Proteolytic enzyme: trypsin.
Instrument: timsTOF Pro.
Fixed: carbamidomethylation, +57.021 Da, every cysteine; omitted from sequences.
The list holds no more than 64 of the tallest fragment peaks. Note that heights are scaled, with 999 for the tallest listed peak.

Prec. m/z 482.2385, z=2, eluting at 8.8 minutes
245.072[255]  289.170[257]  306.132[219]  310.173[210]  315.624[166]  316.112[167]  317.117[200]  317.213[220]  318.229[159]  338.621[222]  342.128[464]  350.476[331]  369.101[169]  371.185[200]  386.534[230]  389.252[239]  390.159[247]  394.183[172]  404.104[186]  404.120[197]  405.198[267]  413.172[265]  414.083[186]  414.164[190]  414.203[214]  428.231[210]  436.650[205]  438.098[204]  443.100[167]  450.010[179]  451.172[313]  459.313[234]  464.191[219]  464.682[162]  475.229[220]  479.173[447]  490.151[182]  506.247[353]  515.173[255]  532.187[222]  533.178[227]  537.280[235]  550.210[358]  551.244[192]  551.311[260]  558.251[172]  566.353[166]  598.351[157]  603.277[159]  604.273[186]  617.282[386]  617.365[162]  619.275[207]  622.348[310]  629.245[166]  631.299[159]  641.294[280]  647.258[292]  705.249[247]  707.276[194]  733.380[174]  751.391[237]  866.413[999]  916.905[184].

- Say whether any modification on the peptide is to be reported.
  No, none.

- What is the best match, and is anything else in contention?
  PDEAYAVAK - 0.99

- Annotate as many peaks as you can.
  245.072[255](n/a)  289.170[257](n/a)  306.132[219](n/a)  310.173[210](n/a)  315.624[166](n/a)  316.112[167](internal DEA)  317.117[200](n/a)  317.213[220](y3)  318.229[159](n/a)  338.621[222](n/a)  342.128[464](b3)  350.476[331](n/a)  369.101[169](n/a)  371.185[200](n/a)  386.534[230](n/a)  389.252[239](n/a)  390.159[247](n/a)  394.183[172](n/a)  404.104[186](n/a)  404.120[197](n/a)  405.198[267](n/a)  413.172[265](n/a)  414.083[186](n/a)  414.164[190](n/a)  414.203[214](n/a)  428.231[210](n/a)  436.650[205](n/a)  438.098[204](n/a)  443.100[167](n/a)  450.010[179](n/a)  451.172[313](n/a)  459.313[234](n/a)  464.191[219](n/a)  464.682[162](n/a)  475.229[220](n/a)  479.173[447](internal DEAY)  490.151[182](n/a)  506.247[353](n/a)  515.173[255](n/a)  532.187[222](n/a)  533.178[227](n/a)  537.280[235](n/a)  550.210[358](n/a)  551.244[192](n/a)  551.311[260](y5)  558.251[172](n/a)  566.353[166](n/a)  598.351[157](n/a)  603.277[159](n/a)  604.273[186](n/a)  617.282[386](n/a)  617.365[162](n/a)  619.275[207](n/a)  622.348[310](y6)  629.245[166](b6-H2O)  631.299[159](n/a)  641.294[280](n/a)  647.258[292](b6)  705.249[247](n/a)  707.276[194](n/a)  733.380[174](y7-H2O)  751.391[237](y7)  866.413[999](y8)  916.905[184](n/a).

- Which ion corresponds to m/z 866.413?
  Ion y8 is the peak at m/z 866.413: the last 8 residues (DEAYAVAK), charge 1+.

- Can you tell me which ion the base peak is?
  The annotation at m/z 866.413 is y8, which stands for the last 8 residues (DEAYAVAK), charge 1+.

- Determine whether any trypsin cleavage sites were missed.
  None were missed.